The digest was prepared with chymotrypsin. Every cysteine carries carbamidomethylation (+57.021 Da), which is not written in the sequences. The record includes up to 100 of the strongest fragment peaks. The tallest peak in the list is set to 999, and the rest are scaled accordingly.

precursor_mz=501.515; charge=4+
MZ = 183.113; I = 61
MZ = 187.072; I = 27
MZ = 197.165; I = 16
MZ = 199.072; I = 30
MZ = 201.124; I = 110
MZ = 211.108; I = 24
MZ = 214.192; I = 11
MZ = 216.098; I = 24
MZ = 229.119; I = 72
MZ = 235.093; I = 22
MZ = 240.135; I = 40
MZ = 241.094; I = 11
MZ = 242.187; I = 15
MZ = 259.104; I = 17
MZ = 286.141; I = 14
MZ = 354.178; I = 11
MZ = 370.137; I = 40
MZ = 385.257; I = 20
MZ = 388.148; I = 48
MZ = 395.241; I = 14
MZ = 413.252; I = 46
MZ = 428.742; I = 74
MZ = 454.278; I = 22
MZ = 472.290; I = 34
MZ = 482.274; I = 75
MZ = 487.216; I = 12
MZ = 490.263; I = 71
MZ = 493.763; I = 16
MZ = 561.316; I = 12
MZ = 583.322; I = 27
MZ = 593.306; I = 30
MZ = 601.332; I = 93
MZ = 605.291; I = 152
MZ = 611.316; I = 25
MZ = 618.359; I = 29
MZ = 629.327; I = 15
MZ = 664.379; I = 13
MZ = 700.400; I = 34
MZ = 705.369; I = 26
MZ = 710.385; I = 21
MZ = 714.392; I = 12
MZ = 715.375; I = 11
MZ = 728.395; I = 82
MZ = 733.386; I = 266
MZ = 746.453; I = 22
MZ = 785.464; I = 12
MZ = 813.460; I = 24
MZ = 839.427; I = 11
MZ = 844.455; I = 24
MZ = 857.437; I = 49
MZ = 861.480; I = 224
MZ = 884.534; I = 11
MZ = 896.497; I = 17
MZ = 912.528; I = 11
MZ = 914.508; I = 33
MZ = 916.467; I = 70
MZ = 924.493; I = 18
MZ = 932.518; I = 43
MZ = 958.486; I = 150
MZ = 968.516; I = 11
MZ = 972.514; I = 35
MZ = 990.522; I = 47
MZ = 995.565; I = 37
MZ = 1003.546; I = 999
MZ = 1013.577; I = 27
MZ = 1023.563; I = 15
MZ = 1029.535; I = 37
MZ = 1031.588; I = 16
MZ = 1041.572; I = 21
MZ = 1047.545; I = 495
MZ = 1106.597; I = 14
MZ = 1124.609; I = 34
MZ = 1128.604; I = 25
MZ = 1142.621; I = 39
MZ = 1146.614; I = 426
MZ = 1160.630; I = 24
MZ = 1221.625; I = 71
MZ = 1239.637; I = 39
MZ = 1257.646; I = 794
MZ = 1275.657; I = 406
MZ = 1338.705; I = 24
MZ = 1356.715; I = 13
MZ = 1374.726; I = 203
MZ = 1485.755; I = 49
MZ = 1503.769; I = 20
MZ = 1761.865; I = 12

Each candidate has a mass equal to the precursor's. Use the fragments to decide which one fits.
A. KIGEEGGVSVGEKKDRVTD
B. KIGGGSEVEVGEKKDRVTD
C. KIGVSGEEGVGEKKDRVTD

KIGGGSEVEVGEKKDRVTD, labeled B. Matching the b and y ions to the spectrum gives 11 for A, 17 for B and 11 for C.

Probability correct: 99%
Fragment matches: 183.11 is internal-VT-H2O, 187.07 is internal-GE, 201.12 is internal-VT, 211.11 is internal-EV-H2O, 214.19 is a2, 229.12 is internal-EV, 235.09 is y2, 242.19 is b2, 259.10 is internal-GGGS, 286.14 is internal-EVG, 385.26 is a5, 395.24 is b5-H2O, 413.25 is b5, 482.27 is b6-H2O, 490.26 is y4, 601.33 is a7, 605.29 is y5, 611.32 is b7-H2O, 629.33 is b7, 700.40 is a8, 710.39 is b8-H2O, 715.38 is y6-H2O, 728.40 is b8, 733.39 is y6, 839.43 is b9-H2O, 844.46 is y7-NH3, 857.44 is b9, 861.48 is y7, 972.51 is y8-H2O, 990.52 is y8, 1029.54 is y9-H2O, 1047.55 is y9, 1128.60 is y10-H2O, 1146.61 is y10, 1257.65 is y11-H2O, 1275.66 is y11, 1356.72 is y12-H2O, 1374.73 is y12, 1485.76 is y13-H2O, 1503.77 is y13, 1761.87 is y17